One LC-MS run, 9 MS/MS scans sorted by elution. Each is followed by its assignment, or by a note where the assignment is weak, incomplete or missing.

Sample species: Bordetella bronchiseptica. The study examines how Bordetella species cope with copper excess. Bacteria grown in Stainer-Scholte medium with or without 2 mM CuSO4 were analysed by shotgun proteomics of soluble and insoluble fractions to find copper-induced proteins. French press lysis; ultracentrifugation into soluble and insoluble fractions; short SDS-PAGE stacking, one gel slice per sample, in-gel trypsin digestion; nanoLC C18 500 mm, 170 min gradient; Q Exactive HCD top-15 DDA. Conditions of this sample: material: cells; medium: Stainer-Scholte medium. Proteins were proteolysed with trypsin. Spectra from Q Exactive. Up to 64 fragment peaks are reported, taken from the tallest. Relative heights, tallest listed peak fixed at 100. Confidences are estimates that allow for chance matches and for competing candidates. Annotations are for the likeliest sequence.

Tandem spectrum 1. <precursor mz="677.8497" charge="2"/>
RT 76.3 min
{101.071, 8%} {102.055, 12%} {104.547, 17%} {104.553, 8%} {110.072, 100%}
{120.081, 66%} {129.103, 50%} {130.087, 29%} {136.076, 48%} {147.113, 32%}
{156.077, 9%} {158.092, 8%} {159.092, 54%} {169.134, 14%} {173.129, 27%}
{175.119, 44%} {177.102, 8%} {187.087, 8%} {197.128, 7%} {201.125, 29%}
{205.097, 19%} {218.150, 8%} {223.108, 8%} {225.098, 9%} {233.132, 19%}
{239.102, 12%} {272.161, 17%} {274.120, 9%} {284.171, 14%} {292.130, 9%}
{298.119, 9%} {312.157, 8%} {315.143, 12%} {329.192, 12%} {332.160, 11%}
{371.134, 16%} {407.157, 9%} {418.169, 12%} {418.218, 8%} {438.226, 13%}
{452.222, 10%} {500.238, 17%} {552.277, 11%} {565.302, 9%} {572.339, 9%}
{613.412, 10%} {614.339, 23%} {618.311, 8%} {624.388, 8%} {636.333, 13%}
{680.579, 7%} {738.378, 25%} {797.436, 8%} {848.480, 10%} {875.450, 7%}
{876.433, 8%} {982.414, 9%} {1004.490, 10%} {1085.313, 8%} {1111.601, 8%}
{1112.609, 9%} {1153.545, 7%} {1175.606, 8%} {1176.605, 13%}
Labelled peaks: y1 = 147.11 | y2 = 284.17 | y5 = 624.39 | y7 = 848.48 | b2 = 205.10 | b3 = 292.13 | b4 = 407.16 | y1-H2O = 129.10 | y1-NH3 = 130.09 | b2-H2O = 187.09 | b3-H2O = 274.12 | a2 = 177.10 | imm. H = 110.07 | imm. F = 120.08
Sequences that fit:
1. FGSDVSHLNLHK as its M+1 isotope (confidence 0.99)
Formula: C60H92N18O18 | Calculated monoisotopic mass: 1352.6837 Da | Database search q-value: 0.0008 | Source protein: Glycine dehydrogenase (decarboxylating) (gcvP, Q7WP29) | Species: Bordetella bronchiseptica | Order not fixed by the main ion series: F1-G2, S6-H7, L8-L10

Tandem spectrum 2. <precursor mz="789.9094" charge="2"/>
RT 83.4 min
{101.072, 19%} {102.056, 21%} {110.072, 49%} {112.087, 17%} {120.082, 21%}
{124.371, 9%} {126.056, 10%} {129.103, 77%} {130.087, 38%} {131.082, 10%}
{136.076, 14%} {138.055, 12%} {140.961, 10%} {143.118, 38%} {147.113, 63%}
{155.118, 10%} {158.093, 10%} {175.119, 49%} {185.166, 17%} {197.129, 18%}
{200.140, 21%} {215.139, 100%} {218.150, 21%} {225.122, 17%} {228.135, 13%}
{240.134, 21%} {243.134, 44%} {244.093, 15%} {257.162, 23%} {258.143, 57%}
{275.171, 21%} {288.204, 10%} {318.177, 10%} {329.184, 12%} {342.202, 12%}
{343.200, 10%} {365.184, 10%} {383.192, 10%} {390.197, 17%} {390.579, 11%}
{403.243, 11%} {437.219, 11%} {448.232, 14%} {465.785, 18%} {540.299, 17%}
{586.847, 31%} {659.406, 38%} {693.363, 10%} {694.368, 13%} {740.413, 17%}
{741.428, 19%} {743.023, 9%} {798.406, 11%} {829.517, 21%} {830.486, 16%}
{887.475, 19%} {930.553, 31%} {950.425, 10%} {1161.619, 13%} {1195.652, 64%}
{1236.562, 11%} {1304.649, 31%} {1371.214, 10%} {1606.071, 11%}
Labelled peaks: y1 = 147.11 | y2 = 275.17 | y3 = 390.20 | b3 = 403.24 | b4 = 540.30 | b6 = 740.41 | b7 = 887.48 | y1-H2O = 129.10 | y1-NH3 = 130.09 | y2-NH3 = 258.14 | imm. Q = 101.07 | imm. E = 102.06 | imm. H = 110.07 | imm. R-NH3 = 112.09 | imm. F = 120.08
Sequences that fit:
1. RVFHSLFATEDQK as its M+1 isotope (confidence 0.99)
Formula: C71H108N20O21 | Calculated monoisotopic mass: 1576.7998 Da | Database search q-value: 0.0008 | Source protein: Enoyl-CoA hydratase/isomerase family protein (L490_4440, A0ABR4RLN0) | Species: Bordetella bronchiseptica | Order not fixed by the main ion series: R1-F3, S5-L6, A8-E10

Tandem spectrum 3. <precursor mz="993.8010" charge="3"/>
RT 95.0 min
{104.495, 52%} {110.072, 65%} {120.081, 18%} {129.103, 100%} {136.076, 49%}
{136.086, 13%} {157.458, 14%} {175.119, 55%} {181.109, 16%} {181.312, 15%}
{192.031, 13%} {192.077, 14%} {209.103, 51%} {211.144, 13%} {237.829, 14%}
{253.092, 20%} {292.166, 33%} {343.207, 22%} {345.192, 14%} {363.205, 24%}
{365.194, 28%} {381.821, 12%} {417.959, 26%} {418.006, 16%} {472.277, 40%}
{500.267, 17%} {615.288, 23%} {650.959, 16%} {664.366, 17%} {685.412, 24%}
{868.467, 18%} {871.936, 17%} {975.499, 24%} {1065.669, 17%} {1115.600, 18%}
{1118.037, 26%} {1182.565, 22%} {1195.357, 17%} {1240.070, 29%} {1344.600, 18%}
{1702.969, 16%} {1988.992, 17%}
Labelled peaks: y1 = 175.12 | y6 = 685.41 | y6++ = 343.21 | y12++ = 664.37 | y16++ = 871.94 | y20++ = 1118.04 | y21++ = 1182.57 | y22++ = 1240.07 | b2 = 292.17 | b3 = 363.21 | b4 = 500.27 | b5 = 615.29 | y8-NH3 = 868.47 | b3-H2O = 345.19 | internal AH-CO = 181.11 | internal AH = 209.10 | internal PI = 211.14 | internal HD = 253.09 | imm. H = 110.07 | imm. Y = 136.08
Sequences that fit:
1. YKAHDESNQYNEGDTVEIAEGRPISR as its M+1 isotope (confidence 0.90)
Formula: C125H192N38O47 | Calculated monoisotopic mass: 2977.3802 Da | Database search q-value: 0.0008 | Source protein: Small ribosomal subunit protein uS17 (rpsQ, Q7WRB6) | Species: Bordetella bronchiseptica | Order not fixed by the main ion series: Y1-K2, S7-Y10, N11-D14, T15-E20, G21-S25

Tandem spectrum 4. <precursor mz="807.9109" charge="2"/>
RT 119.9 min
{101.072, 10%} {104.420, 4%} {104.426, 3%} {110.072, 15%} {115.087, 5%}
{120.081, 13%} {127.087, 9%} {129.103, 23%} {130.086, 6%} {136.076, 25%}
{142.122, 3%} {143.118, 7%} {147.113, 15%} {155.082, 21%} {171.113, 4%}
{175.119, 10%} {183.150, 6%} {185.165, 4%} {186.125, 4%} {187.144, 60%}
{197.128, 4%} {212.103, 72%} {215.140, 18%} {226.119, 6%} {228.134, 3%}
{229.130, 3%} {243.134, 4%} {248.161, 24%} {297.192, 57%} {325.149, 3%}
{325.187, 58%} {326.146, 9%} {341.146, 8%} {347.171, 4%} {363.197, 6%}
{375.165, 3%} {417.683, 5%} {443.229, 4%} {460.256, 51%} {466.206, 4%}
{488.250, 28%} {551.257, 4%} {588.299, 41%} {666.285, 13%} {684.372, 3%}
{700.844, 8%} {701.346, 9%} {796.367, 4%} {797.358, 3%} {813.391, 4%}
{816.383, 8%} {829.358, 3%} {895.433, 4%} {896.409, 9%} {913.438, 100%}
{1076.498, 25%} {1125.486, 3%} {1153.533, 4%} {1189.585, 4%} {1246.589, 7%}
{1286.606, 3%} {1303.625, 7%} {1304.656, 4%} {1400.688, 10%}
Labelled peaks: y1 = 147.11 | y2 = 248.16 | y5 = 588.30 | y7 = 816.38 | y8 = 913.44 | y9 = 1076.50 | y10 = 1189.59 | y12 = 1303.63 | y13 = 1400.69 | y13++ = 700.84 | b2 = 215.14 | y1-H2O = 129.10 | y1-NH3 = 130.09 | y8-H2O = 895.43 | y8-NH3 = 896.41 | y12-NH3 = 1286.61 | b2-H2O = 197.13 | b7-H2O = 684.37 | a2 = 187.14 | internal PG-CO = 127.09 | internal GL-CO = 143.12 | internal PG = 155.08 | internal GL = 171.11 | internal PN = 212.10 | internal PQ = 226.12 | internal GGL = 228.13 | internal IPGG = 325.19 | internal PNN = 326.15 | internal PQD = 341.15 | internal YPN = 375.17 | internal LYPN = 488.25 | internal PNNPQ = 551.26 | internal PNNPQD = 666.29 | imm. Q = 101.07 | imm. Y = 136.08 | y13++ M+1 = 701.35
Sequences that fit:
1. TIPGGLYPNNPQDTK (confidence 0.99)
Formula: C71H111N19O24 | Calculated monoisotopic mass: 1613.8049 Da | Mass error: +1.4 ppm | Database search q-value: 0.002 | Source protein: TRAP transporter solute receptor, TAXI family (L490_3055, A0ABR4RBG6) | Species: Bordetella bronchiseptica | Order not fixed by the main ion series: T1-I2, P11-D13

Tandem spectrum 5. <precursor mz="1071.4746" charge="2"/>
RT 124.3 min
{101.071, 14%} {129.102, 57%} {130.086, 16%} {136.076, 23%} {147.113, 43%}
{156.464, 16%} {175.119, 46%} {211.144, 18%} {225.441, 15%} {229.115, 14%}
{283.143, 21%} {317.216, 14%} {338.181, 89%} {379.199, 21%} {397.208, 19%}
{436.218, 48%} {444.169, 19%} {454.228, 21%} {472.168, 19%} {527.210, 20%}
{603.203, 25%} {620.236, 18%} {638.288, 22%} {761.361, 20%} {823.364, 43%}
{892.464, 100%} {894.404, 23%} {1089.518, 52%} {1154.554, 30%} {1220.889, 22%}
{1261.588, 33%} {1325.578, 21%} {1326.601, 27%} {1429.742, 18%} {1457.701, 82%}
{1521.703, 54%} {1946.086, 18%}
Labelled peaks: y1 = 175.12 | y2 = 338.18 | y5 = 638.29 | y7 = 823.36 | y8 = 894.40 | y12 = 1325.58 | y14 = 1521.70 | y14++ = 761.36 | b6 = 620.24 | y12-CH4SO = 1261.59 | y14-CH4SO = 1457.70 | b5-NH3 = 472.17 | b6-NH3 = 603.20 | imm. Q = 101.07 | imm. Y = 136.08
Sequences that fit:
1. TGTDNMPVGNM(ox)LAGQQGDYR as its M+1 isotope (confidence 0.90)
Formula: C86H137N27O33S2 | Calculated monoisotopic mass: 2139.9314 Da | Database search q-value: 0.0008 | Source protein: Cell division protein FtsZ (ftsZ, A0ABR4RDJ6) | Species: Bordetella bronchiseptica | Order not fixed by the main ion series: T1-M6, P7-V8, G9-L12, G14-Q15, Q16-D18

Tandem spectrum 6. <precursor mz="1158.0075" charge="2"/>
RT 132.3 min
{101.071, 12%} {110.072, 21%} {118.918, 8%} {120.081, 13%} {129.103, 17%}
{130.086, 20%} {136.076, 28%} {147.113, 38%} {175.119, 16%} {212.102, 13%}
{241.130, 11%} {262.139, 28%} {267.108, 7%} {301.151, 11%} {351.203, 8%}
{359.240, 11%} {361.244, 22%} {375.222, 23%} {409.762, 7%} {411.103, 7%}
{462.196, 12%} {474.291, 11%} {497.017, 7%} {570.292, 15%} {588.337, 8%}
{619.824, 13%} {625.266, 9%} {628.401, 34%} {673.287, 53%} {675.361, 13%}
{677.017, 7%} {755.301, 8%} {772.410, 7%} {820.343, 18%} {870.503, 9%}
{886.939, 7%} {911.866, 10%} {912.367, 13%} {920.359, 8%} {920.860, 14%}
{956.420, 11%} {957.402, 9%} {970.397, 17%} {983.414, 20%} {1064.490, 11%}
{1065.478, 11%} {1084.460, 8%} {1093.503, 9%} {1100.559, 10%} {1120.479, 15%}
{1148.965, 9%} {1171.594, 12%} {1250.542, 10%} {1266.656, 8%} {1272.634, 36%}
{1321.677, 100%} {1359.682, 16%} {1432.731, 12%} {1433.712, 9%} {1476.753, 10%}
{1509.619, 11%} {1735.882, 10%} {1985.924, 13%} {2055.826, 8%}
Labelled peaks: y1 = 147.11 | y2 = 262.14 | y3 = 375.22 | y4 = 474.29 | y5 = 588.34 | y6 = 675.36 | y9 = 1064.49 | y17 = 2055.83 | b6 = 673.29 | b7 = 820.34 | b8 = 983.41 | b9 = 1120.48 | b10++ = 625.27 | b12 = 1509.62 | b12++ = 755.30 | b15++ = 920.36 | y1-H2O = 129.10 | y1-NH3 = 130.09 | b2-NH3 = 241.13 | b15-NH3++ = 911.87 | internal SNV = 301.15 | imm. H = 110.07 | imm. F = 120.08 | imm. Y = 136.08 | b15-NH3++ M+1 = 912.37 | b15++ M+1 = 920.86
Sequences that fit:
1. TREGNDFYHEMEESNVLDK as its M+2 isotope (confidence 0.98)
Formula: C97H145N27O37S | Calculated monoisotopic mass: 2312.0015 Da | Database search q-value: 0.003 | Source protein: ATP synthase subunit beta (atpD, Q7WEM9) | Species: Bordetella bronchiseptica | Order not fixed by the main ion series: T1-R2, E3-D6, M11-E12

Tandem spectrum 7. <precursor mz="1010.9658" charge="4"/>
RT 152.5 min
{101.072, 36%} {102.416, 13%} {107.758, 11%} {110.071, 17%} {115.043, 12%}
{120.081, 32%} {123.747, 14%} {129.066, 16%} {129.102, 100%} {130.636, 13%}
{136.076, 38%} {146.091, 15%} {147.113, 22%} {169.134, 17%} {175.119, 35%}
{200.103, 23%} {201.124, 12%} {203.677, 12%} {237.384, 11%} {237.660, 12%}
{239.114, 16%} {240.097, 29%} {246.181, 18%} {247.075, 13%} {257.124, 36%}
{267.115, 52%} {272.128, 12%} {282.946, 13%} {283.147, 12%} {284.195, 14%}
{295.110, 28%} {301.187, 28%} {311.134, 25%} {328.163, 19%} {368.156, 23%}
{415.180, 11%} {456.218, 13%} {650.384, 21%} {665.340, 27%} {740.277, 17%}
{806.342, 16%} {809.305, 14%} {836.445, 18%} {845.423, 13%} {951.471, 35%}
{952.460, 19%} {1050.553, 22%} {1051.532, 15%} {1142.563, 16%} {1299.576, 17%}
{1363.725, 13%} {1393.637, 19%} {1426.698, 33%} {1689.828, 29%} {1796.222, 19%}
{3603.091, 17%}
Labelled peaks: y1 = 147.11 | y2 = 246.18 | y5 = 650.38 | y7 = 836.45 | y8 = 951.47 | y9 = 1050.55 | y15 = 1689.83 | y15++ = 845.42 | b2 = 295.11 | b6 = 740.28 | y1-H2O = 129.10 | a2 = 267.12 | internal QAQ = 328.16 | internal QAQQ = 456.22 | imm. Q = 101.07 | imm. F = 120.08 | imm. Y = 136.08
Sequences that fit:
1. MYADMQAQQQAQQQQAADN(deam)AKPVDDNVVDADFKEVK as its M+2 isotope (confidence 0.25)
2. MYADMQAQQ(deam)QAQQQQAADNAKPVDDNVVDADFKEVK as its M+2 isotope (confidence 0.10)
3. MYADMQAQQQAQ(deam)QQQAADNAKPVDDNVVDADFKEVK as its M+2 isotope (confidence 0.10)
4. MYADMQAQQQ(deam)AQQQQAADNAKPVDDNVVDADFKEVK as its M+2 isotope (confidence 0.05)

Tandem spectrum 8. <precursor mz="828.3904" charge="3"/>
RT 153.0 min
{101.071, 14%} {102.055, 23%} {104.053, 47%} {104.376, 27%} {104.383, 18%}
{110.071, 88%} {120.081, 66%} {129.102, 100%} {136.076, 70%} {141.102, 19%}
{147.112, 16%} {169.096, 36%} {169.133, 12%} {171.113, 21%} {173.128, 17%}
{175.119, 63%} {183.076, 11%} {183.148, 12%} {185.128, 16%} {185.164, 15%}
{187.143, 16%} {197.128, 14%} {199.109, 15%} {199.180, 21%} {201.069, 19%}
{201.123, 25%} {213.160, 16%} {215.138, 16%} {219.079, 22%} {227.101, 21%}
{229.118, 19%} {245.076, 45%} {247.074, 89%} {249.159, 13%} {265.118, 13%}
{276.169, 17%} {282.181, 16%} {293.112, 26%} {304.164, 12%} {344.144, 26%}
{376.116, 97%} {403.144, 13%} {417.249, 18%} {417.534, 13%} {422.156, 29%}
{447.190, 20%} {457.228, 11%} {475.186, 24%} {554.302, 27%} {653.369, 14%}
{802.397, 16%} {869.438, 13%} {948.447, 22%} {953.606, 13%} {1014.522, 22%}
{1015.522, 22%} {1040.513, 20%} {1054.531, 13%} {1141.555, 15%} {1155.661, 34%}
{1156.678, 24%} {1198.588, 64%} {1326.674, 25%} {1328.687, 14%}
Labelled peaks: y1 = 175.12 | y2 = 304.16 | y3 = 417.25 | y4 = 554.30 | y5 = 653.37 | y7 = 869.44 | y9 = 1040.51 | y10 = 1141.56 | y11 = 1198.59 | y12 = 1326.67 | b2 = 247.07 | b3 = 376.12 | b4 = 475.19 | a2 = 219.08 | a4 = 447.19 | internal VI-CO = 185.16 | internal EV-CO = 201.12 | internal VI = 213.16 | internal EV = 229.12 | internal DE = 245.08 | internal YE-CO = 265.12 | internal FK = 276.17 | internal YE = 293.11 | internal DEV = 344.14 | internal YEE = 422.16 | internal DEVI = 457.23 | imm. E = 102.06 | imm. M = 104.05 | imm. H = 110.07 | imm. F = 120.08 | imm. Y = 136.08
Sequences that fit:
1. MDEVIYEEFKGTGNSEVHLER as its M+1 isotope (confidence 0.99)
Formula: C107H164N28O38S | Calculated monoisotopic mass: 2481.1482 Da | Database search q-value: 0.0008 | Source protein: Transcription termination factor Rho (rho, A0ABR4RBF0) | Species: Bordetella bronchiseptica | Order not fixed by the main ion series: M1-D2, I5-F9, G13-N14, S15-E16

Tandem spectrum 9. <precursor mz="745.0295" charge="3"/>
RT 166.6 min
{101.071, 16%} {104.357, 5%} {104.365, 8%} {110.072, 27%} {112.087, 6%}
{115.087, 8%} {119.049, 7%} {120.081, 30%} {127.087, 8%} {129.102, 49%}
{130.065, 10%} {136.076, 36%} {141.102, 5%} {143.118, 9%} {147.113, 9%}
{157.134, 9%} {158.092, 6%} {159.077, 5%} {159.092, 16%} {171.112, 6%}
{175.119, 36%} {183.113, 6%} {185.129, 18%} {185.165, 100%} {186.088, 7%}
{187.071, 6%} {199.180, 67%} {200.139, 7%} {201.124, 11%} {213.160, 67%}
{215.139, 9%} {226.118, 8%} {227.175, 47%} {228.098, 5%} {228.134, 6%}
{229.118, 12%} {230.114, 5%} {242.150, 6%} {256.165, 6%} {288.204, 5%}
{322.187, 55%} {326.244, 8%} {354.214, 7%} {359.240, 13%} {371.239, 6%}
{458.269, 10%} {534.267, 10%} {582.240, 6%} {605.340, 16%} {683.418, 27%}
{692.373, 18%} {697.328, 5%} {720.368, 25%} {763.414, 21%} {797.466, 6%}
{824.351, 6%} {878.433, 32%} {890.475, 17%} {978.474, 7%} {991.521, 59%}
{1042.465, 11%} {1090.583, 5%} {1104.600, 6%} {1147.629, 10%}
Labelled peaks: y1 = 175.12 | y2 = 288.20 | y3 = 359.24 | y6 = 683.42 | y7 = 797.47 | b8 = 878.43 | y1-NH3 = 158.09 | b3-H2O = 228.10 | imm. Q = 101.07 | imm. R-NH3 = 112.09 | imm. Y = 136.08
Sequences that fit:
1. GSTYELQVADADGQ(deam)NPQVALR (confidence 0.50)
2. GSTYELQVADADGQNPQVALR as its M+1 isotope (confidence 0.20)
3. GSTYELQVADADGQN(deam)PQVALR (confidence 0.10)
The 1 Da shift has two readings: isotope or deamidation.